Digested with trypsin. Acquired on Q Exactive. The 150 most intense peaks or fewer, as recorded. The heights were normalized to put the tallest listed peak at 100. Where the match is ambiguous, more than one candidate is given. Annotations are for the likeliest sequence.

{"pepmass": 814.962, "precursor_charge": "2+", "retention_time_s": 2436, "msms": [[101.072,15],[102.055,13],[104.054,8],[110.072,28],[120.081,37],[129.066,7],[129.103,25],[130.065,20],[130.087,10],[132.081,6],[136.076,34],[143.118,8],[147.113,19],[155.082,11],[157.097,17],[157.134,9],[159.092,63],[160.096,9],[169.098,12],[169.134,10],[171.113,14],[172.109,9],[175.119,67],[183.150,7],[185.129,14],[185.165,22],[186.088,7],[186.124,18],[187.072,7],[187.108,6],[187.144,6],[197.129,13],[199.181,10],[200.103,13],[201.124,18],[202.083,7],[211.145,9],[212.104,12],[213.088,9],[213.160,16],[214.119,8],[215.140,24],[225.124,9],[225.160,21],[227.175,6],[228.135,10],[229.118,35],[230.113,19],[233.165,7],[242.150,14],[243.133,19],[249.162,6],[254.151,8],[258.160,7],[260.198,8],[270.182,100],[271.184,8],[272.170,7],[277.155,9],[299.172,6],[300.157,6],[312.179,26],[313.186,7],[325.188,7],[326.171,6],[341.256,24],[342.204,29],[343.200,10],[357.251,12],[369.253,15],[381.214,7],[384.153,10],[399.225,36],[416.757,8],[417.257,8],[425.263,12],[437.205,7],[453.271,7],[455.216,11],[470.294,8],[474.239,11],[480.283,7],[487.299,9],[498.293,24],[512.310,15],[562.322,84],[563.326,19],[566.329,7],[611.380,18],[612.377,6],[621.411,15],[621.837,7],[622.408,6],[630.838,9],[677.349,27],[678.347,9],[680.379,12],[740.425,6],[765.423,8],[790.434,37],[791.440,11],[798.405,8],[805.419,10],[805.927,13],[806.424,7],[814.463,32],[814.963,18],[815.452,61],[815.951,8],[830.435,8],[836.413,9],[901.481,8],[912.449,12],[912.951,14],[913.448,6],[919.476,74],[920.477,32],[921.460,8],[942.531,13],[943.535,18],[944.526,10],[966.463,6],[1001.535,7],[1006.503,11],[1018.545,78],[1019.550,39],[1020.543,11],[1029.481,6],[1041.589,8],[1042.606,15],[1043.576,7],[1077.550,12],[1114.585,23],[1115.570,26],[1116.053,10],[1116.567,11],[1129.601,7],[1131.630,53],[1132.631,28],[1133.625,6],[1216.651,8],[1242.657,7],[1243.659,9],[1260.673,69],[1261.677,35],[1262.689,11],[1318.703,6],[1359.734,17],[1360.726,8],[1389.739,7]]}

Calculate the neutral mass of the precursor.
The neutral mass is 1627.909 Da, from (m/z − 1.00728) × 2.

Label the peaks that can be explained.
y1 +R: 175.119
y2 +H: 312.179
y3 +I: 425.263
y4 +H: 562.322
y5 +D: 677.349
y6 +I: 790.434
y7 +E: 919.476
y8 +V: 1018.545
y9 +L: 1131.630
y10 +E: 1260.673
y10²⁺: 630.838
y11 +V: 1359.734
y11²⁺: 680.379
y13²⁺ +GL: 765.423
b2 +VG: 157.097
b3 +L: 270.182
b4 +V: 369.253
b5 +E: 498.293
b6 +L: 611.380
y10-H2O: 1242.657
y10-H2O²⁺: 621.837
b5-H2O: 480.283
a2: 129.103
a4: 341.256
precursor²⁺: 814.963
internal GL-CO: 143.118
internal GL: 171.113
internal LV-CO: 185.165
internal VE-CO: 201.124
internal LV: 213.160
internal EL-CO: 215.140
internal EL-H2O: 225.124
internal VE: 229.118
internal EL: 243.133
internal LVE: 342.204
internal GLVE: 399.225
imm. E: 102.055
imm. H: 110.072
b3 iso1: 271.184
y2 iso1: 313.186
y4 iso1: 563.326
y5 iso1: 678.347
y6 iso1: 791.440
y7 iso1: 920.477
y8 iso1: 1019.550
y9 iso1: 1132.631
y9 iso2: 1133.625
y10-H2O iso1: 1243.659
y10 iso1: 1261.677
y10 iso2: 1262.689
y11 iso1: 1360.726

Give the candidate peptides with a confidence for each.
VGLVELVEIDHIHR
ID confidence: 0.99